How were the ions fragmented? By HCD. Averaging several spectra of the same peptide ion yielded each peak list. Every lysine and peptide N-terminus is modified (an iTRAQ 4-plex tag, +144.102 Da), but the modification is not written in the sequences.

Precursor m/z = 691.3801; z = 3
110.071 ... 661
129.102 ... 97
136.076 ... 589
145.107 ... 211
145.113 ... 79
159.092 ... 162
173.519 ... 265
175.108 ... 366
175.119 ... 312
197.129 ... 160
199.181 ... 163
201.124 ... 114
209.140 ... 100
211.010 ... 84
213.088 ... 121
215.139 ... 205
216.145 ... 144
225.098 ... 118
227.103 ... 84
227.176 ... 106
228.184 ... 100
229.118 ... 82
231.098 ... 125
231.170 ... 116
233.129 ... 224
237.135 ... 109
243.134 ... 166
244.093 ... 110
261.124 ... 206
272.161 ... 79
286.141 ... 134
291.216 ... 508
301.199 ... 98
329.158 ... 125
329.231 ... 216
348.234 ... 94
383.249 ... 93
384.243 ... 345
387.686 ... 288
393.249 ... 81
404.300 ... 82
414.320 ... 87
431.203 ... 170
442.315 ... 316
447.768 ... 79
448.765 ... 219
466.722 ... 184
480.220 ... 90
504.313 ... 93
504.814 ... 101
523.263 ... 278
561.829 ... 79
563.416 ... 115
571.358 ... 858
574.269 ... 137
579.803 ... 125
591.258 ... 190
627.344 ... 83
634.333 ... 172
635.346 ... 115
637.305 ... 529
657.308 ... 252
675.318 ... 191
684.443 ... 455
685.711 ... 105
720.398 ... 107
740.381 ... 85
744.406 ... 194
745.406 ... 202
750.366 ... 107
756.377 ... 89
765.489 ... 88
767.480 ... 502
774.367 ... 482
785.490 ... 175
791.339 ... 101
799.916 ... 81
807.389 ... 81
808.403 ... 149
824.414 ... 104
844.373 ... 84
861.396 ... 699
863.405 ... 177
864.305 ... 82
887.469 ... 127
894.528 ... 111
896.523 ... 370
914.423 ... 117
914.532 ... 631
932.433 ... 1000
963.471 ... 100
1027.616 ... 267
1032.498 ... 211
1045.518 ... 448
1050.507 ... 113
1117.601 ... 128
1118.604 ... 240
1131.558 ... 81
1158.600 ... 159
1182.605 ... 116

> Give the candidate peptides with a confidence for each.
ALLELTELLASHNNYAR
Est. probability: 0.99

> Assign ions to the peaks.
175.119: y1; 523.263: y4; 637.305: y5; 774.367: y6; 387.686: y6++; 861.396: y7; 431.203: y7++; 932.433: y8; 466.722: y8++; 1045.518: y9; 1158.600: y10; 579.803: y10++; 216.145: b1; 329.231: b2; 442.315: b3; 571.358: b4; 684.443: b5; 785.490: b6; 914.532: b7; 1027.616: b8; 844.373: y7-NH3; 914.423: y8-H2O; 767.480: b6-H2O; 896.523: b7-H2O; 414.320: a3; 685.711: parent-NH3+++; 197.129: internal LT-H2O; 199.181: internal LL-CO; 213.088: internal TE-H2O; 215.139: internal LT; 225.098: internal SH; 227.176: internal LL; 231.098: internal TE; 243.134: internal LE; 272.161: internal LAS; 110.071: imm(H); 136.076: imm(Y); 145.107: tag ion

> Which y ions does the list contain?
y1, y4, y5, y6, y7, y8, y9 and y10.

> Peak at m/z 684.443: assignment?
The peak at m/z 684.443 is b5: the first 5 residues (ALLEL), charge 1+.

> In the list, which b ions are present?
b1, b2, b3, b4, b5, b6, b7 and b8.